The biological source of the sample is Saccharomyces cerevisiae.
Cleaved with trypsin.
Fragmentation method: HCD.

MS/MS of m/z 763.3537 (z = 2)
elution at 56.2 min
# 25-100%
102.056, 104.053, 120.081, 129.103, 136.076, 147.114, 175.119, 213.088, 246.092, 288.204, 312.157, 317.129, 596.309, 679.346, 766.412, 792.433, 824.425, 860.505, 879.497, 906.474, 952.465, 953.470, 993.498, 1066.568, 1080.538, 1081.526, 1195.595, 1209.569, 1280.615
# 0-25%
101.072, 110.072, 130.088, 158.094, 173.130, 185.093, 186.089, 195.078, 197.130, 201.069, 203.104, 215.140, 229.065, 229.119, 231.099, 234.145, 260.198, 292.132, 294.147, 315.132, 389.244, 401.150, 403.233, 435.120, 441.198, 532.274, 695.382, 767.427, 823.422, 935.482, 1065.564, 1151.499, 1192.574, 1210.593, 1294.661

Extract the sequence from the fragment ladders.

From precursor m/z 763.3537 and charge 2+, the neutral mass comes to 1524.693 Da.

y series read C-terminus first; origin at water plus a proton (19.018):
y1 175.119: +156.101 = R
y2 288.204: +113.085 = L/I
y3 403.233: +115.029 = D
y4 532.274: +129.041 = E
y5 679.346: +147.072 = F
y6 792.433: +113.087 = L/I
y7 906.474: +114.041 = N
y8 993.498: +87.024 = S
y9 1080.538: +87.040 = S
y10 1209.569: +129.031 = E
y11 1280.615: +71.046 = A
Interval from the last y ion to the full peptide (MH+): 245.09 = maybe M + N; order not shown

We read the b series from the N-terminus, starting from a proton (1.007):
b2 246.092: +245.085 = maybe M + N; order not shown
b3 317.129: +71.037 = A

Partial sequence: (245.085 Da)AESSNLFEDLR. I and L are not distinguished.

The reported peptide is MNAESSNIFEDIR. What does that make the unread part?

Gap 245.085 -> MN (245.083)
Whole peptide: calculated 1524.688 Da, measured 1524.693.

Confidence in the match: firm, 99%
Matched peaks: immonium E 102.056, immonium M 104.053, immonium F 120.081, y1-17 158.094, y1 175.119, b2-17 229.065, b2 246.092, y2 288.204, int NAE 315.132, b3 317.129, y3 403.233, y4 532.274, y5 679.346, y6 792.433, y7 906.474, y8 993.498, y9 1080.538, y10 1209.569, y11 1280.615